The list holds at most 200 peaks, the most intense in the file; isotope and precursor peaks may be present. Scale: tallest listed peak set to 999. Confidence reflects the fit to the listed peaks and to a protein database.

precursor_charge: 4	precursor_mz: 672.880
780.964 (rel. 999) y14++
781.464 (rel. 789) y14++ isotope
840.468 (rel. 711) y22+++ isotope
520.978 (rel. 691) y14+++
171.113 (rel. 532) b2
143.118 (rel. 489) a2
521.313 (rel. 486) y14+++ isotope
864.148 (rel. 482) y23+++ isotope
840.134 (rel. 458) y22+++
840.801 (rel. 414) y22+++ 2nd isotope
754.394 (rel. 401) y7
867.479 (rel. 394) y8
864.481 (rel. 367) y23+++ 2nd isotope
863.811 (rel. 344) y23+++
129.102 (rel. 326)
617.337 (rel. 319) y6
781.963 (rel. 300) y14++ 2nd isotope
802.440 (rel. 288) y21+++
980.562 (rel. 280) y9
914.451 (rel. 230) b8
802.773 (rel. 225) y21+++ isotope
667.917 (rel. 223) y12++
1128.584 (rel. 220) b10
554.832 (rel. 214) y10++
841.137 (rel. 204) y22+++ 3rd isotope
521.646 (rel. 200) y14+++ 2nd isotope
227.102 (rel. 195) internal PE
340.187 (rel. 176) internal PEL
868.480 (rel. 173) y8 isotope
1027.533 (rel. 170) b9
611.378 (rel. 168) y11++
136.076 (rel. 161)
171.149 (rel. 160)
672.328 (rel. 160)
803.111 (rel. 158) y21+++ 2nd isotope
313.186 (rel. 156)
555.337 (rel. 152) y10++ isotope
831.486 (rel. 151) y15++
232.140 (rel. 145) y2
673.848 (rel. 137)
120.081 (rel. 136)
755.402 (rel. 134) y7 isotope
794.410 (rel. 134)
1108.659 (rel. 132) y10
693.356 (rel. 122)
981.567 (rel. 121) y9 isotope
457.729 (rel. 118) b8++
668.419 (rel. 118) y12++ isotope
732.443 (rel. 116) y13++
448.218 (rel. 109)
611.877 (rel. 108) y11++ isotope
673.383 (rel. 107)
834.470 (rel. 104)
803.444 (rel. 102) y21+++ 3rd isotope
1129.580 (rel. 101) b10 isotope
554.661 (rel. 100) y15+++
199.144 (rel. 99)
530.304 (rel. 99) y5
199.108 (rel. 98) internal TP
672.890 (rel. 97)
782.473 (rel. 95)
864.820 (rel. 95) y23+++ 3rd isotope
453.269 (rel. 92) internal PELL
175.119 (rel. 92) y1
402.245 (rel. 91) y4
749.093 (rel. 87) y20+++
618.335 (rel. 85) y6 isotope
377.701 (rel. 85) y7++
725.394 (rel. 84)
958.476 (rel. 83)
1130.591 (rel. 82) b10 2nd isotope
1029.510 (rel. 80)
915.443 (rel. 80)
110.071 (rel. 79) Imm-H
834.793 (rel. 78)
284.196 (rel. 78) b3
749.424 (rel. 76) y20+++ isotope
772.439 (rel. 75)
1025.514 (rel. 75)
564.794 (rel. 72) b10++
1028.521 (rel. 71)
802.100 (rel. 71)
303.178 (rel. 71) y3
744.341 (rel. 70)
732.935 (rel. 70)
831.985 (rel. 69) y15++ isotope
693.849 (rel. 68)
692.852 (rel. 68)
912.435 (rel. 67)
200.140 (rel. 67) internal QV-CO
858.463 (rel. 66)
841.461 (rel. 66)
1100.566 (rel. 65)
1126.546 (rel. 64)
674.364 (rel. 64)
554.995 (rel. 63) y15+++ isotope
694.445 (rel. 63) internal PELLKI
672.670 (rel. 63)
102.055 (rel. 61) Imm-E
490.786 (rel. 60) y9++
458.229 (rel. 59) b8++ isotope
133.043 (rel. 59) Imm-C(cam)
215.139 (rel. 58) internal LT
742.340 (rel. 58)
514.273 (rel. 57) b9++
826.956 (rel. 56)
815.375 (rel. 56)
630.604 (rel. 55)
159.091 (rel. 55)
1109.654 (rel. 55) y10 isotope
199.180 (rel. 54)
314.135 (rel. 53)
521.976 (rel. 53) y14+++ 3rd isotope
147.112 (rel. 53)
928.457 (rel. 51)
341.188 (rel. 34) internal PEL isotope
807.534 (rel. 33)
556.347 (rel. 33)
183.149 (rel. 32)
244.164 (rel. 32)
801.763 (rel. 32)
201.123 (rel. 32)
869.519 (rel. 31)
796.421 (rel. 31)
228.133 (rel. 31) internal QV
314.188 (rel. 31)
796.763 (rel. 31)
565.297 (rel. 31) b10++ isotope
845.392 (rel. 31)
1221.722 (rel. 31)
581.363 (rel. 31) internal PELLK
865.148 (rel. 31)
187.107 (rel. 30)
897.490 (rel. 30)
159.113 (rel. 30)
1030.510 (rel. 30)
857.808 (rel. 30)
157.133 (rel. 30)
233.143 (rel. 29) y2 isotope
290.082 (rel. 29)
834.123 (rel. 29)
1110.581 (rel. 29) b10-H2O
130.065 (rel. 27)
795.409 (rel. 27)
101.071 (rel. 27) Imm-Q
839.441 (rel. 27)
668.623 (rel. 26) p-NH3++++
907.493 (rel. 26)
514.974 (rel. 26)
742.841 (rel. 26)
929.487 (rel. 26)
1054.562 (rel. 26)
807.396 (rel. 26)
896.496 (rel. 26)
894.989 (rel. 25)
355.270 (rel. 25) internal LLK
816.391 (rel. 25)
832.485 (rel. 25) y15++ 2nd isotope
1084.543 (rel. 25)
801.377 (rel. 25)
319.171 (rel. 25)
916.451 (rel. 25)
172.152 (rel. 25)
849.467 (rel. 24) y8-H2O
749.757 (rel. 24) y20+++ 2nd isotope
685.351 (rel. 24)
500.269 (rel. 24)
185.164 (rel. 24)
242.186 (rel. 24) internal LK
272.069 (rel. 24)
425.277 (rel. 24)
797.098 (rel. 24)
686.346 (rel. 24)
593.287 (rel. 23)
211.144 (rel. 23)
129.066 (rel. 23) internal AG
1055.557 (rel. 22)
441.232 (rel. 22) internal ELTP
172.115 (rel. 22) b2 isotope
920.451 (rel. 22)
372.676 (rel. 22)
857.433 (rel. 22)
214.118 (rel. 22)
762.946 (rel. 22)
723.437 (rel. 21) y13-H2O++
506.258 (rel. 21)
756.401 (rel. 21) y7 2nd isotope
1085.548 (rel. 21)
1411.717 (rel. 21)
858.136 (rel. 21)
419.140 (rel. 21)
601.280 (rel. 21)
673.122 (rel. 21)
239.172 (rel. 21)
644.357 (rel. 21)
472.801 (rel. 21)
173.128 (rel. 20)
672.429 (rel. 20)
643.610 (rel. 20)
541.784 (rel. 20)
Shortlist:
1. VALC[Carbamidomethyl]NRAELTPELLKILHSQVAGR 99%
Calculated monoisotopic mass: 2687.4905 Da
Intensity explained: 73%
Bonds covered: 20 of 23
Protein's organism: Homo sapiens
Neutral mass: 2687.491 Da
Stretches of unproven order: N5-E8

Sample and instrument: Species sampled: Homo sapiens. Sample details: material: ejaculated spermatozoa. The digestion used trypsin. Tandem mass spectra were obtained by HCD.